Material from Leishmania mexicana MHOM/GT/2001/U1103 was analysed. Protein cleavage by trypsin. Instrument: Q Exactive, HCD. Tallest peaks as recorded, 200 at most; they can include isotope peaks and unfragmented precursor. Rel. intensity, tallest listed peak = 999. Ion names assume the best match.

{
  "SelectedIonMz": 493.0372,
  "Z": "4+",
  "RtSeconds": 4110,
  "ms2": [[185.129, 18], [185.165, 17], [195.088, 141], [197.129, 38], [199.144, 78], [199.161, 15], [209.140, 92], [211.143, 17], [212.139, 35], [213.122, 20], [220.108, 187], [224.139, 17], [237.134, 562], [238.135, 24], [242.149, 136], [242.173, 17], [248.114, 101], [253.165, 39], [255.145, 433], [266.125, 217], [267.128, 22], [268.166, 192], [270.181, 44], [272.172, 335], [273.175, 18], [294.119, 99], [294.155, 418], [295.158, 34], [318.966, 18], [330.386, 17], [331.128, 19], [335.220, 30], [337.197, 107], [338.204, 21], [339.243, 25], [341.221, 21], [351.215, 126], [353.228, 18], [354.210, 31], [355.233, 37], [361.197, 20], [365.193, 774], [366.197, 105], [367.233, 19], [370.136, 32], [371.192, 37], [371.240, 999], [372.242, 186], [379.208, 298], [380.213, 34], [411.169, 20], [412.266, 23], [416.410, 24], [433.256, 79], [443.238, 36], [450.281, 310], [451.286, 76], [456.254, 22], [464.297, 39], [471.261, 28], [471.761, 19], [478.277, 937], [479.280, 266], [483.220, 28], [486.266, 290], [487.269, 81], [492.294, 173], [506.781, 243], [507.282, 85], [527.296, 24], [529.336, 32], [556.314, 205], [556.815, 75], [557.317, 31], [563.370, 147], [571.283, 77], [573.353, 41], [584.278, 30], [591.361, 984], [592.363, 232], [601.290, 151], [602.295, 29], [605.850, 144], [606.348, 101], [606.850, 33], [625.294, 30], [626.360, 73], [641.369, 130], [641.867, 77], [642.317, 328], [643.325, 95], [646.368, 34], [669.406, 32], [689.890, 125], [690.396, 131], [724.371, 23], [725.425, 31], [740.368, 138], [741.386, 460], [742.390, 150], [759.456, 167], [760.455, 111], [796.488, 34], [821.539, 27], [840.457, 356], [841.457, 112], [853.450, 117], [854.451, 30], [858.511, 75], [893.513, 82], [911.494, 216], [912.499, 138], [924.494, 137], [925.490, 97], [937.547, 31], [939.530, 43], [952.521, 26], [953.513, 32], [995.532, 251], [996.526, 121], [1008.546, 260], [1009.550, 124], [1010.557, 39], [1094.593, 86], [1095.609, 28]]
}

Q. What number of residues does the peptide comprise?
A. Residue count: 19.

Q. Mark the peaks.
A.
272.17: y(2) +PR
371.24: y(3) +V
486.27: y(4) +D
601.29: y(5) +D
471.26: y(8)++ +ALR
506.78: y(9)++ +A
556.31: y(10)++ +V
605.85: y(11)++ +V
641.37: y(12)++ +A
689.89: y(13)++ +P
237.13: b(2) +VH
294.16: b(3) +G
365.19: b(4) +A
478.28: b(5) +I
591.36: b(6) +L
759.46: b(8) +PA
858.51: b(9) +V
255.15: y(2)-NH3
353.23: y(3)-H2O
354.21: y(3)-NH3
740.37: y(6)-NH3
853.45: y(7)-NH3
924.49: y(8)-NH3
995.53: y(9)-NH3
1094.59: y(10)-NH3
573.35: b(6)-H2O
209.14: a(2)
337.20: a(4)
450.28: a(5)
563.37: a(6)
185.13: internal-AI
195.09: internal-HG
197.13: internal-VP
199.14: internal-VV
211.14: internal-LP
242.15: internal-GAI
266.13: internal-HGA
268.17: internal-PAV
270.18: internal-AVV
341.22: internal-AVVA
355.23: internal-GAIL
367.23: internal-PAVV
379.21: internal-HGAI
412.27: internal-AALR
456.25: internal-ALRD
267.13: internal-HGA iso1
273.18: y(2) iso1
295.16: b(3) iso1
338.20: a(4) iso1
366.20: b(4) iso1
372.24: y(3) iso1
380.21: internal-HGAI iso1
451.29: a(5) iso1
471.76: y(8)++ iso1
479.28: b(5) iso1
487.27: y(4) iso1
507.28: y(9)++ iso1
556.82: y(10)++ iso1
557.32: y(10)++ iso2
592.36: b(6) iso1
602.30: y(5) iso1
606.35: y(11)++ iso1
606.85: y(11)++ iso2
641.87: y(12)++ iso1
690.40: y(13)++ iso1
760.46: b(8) iso1
854.45: y(7)-NH3 iso1
925.49: y(8)-NH3 iso1

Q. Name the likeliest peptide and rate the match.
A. VHGAILPAVVAALRDDVPR
How sure: confident

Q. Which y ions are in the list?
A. y2, y3, y4, y5, y8, y9, y10, y11, y12 and y13.

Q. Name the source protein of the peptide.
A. TOG domain-containing protein (LMXM_31_2150, E9B2Z5), residues 437 to 455.

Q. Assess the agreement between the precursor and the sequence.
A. Calc. m/z 493.0390, error -3.6 ppm.